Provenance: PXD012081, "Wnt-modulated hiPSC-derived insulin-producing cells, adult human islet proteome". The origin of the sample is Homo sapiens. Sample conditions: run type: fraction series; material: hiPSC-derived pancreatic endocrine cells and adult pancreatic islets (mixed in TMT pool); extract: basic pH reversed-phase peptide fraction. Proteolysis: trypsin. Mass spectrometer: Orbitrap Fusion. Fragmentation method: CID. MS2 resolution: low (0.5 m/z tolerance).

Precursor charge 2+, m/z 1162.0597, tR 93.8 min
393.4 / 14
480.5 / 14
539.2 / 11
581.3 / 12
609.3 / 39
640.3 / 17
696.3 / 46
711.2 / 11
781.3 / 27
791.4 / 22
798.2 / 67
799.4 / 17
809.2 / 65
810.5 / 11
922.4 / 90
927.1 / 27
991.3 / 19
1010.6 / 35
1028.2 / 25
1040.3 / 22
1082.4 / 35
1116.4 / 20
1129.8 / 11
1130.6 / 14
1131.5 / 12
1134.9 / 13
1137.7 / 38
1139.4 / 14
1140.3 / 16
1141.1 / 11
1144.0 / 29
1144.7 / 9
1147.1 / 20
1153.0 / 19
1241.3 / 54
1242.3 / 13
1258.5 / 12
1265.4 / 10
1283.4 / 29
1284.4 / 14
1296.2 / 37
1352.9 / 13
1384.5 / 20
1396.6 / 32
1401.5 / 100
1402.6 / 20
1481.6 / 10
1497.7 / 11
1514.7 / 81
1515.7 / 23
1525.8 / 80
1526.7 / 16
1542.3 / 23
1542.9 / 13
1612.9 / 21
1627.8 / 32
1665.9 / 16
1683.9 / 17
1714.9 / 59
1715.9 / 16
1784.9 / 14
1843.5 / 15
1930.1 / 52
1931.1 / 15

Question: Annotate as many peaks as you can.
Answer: 539.2: y4+, 640.3: y5+, 711.2: y6+, 798.2: y7+, 927.1: y8+, 1040.3: y9+, 1241.3: y11+, 1401.5: y12+, 1514.7: y13+, 1627.8: y14+, 1714.9: y15+, 1843.5: y16+, 393.4: b1+, 609.3: b3+, 696.3: b4+, 809.2: b5+, 922.4: b6+, 1082.4: b7+, 1283.4: b9+, 1396.6: b10+, 1525.8: b11+, 1612.9: b12+, 1683.9: b13+, 1784.9: b14+, 1384.5: y12-NH3+, 791.4: b5-H2O+, 1665.9: b13-H2O+, 581.3: a3+, 781.3: a5+ or y7-NH3+, 1497.7: y13-NH3+ or a11+, 1153.0: precursor-H2O++, 799.4: y7+ isotope, 1242.3: y11+ isotope, 1284.4: b9+ isotope, 1402.6: y12+ isotope, 1515.7: y13+ isotope, 1526.7: b11+ isotope, 1715.9: y15+ isotope

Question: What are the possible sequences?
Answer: (tmt)-YSESLLC(cam)SNLESATYSNR
Confidence: 99%

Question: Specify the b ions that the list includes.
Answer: b1, b3, b4, b5, b6, b7, b9, b10, b11, b12, b13 and b14.

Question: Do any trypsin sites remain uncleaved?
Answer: No site was missed.

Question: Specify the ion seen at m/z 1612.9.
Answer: The ion b12+ gives the peak at m/z 1612.9; it corresponds to the first 12 residues (YSESLLCSNLES), charge 1+.

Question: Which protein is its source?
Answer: Mitochondrial import receptor subunit TOM34 (TOMM34, Q15785), residues 216 to 233.